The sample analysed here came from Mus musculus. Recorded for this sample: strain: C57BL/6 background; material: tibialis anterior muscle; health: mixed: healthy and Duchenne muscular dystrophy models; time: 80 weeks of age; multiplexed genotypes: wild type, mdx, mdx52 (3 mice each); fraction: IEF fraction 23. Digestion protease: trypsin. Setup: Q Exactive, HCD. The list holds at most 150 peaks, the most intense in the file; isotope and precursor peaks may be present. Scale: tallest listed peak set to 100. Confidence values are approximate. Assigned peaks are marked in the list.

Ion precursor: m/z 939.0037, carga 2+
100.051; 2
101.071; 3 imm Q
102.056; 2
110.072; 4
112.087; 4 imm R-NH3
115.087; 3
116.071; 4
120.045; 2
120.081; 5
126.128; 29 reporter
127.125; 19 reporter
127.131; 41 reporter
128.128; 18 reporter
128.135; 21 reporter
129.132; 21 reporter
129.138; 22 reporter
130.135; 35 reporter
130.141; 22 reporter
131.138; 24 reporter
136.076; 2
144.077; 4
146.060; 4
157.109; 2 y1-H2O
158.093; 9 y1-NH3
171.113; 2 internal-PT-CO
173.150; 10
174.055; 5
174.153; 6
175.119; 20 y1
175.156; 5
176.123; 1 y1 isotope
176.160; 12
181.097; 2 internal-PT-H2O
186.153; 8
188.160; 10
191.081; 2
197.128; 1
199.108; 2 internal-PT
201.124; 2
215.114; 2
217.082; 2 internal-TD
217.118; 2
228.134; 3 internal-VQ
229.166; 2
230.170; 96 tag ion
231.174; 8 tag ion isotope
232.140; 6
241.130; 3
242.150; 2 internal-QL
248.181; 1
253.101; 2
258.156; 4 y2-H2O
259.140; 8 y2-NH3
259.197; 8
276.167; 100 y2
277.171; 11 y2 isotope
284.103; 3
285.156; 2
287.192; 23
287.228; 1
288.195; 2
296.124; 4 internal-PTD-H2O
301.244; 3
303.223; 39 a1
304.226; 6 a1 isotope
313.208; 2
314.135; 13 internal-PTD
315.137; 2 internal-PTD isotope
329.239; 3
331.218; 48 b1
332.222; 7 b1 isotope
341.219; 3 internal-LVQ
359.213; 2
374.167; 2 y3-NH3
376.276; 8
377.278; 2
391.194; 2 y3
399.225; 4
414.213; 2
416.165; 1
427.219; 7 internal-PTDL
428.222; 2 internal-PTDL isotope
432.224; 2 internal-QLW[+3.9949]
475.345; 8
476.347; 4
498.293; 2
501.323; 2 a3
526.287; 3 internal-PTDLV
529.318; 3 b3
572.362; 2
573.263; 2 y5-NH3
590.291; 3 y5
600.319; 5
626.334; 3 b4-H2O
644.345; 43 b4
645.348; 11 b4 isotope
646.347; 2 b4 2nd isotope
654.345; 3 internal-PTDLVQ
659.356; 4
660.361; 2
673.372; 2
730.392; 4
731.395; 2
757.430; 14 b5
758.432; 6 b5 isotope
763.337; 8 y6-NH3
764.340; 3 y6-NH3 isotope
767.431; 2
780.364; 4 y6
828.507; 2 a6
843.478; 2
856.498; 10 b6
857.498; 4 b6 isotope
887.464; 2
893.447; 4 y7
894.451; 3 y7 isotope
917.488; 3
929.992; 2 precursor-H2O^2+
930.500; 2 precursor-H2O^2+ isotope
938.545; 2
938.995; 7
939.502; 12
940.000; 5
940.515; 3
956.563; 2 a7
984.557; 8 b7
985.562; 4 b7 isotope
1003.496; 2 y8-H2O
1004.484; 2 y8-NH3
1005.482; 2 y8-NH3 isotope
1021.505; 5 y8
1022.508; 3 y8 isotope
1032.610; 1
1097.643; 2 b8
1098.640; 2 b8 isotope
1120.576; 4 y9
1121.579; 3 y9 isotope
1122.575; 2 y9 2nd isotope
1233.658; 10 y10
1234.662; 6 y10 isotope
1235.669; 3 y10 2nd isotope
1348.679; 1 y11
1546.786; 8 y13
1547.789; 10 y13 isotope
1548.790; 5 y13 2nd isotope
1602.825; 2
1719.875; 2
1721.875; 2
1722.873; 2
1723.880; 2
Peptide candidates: {"[+229.1629]-TPTDLVQLW[+3.9949]QADTR": "good"}
PTMs: a TMT 6/10/11-plex tag on the N-terminus and oxidation to kynurenine on W9 | Chemical formula: C79[13C]4H134N21[15N]O27 | Theoretical neutral mass: 1875.9893 Da | Share of listed intensity explained: 77% | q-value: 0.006 | Species: Mus musculus | Neutral mass: 1875.993 Da | Residues whose order the peaks leave open: P2-T3, Q10-A11